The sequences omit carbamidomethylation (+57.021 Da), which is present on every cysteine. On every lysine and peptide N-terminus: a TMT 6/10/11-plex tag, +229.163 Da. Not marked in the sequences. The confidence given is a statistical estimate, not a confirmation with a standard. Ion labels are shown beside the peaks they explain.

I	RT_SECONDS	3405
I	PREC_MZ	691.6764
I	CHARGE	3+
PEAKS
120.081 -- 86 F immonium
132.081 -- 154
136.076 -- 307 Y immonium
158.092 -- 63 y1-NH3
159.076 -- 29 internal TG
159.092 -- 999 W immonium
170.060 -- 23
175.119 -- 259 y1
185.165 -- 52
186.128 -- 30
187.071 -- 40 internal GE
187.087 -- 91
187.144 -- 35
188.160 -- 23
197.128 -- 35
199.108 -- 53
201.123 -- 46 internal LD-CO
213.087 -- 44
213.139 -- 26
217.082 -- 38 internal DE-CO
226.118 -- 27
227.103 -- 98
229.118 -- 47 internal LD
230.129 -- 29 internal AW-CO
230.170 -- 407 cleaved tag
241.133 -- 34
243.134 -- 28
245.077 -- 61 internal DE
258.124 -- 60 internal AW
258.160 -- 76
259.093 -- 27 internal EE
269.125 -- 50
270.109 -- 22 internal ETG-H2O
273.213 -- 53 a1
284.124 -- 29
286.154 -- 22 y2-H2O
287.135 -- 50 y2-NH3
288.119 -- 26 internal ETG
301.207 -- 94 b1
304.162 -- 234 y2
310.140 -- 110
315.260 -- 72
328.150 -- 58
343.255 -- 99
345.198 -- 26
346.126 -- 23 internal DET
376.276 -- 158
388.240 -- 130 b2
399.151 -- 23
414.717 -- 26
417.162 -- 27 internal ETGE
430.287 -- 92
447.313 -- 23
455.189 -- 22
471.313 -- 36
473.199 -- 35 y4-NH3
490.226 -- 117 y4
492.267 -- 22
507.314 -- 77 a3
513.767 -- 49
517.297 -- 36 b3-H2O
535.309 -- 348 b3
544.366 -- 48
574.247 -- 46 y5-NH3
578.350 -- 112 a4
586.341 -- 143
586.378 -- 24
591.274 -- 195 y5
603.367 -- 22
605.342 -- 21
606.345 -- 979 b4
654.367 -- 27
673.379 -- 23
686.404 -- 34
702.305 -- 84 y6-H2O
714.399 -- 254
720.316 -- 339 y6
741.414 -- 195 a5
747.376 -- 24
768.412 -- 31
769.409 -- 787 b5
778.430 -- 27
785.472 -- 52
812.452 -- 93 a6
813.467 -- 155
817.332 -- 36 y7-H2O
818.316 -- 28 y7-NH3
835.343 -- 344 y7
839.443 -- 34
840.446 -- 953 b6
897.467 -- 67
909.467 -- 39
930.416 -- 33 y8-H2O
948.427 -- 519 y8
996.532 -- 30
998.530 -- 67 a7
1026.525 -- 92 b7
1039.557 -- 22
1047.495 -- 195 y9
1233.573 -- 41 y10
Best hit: ASFAYAWVLDETGEER
P(correct): 0.99
Mods: only the fixed ones | Monoisotopic mass: 2072.0054 Da | Precursor error: +1.0 ppm | Matched intensity: 76% | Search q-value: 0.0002 | Protein match: HBS1-like protein (Hbs1l, Q6AXM7) | Residues whose order the peaks leave open: G13-E14

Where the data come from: The sample was prepared from Rattus norvegicus. Experimental condition: material: whole brain. Protease for the digest: trypsin. Instrument: Orbitrap Fusion (fragmentation by HCD).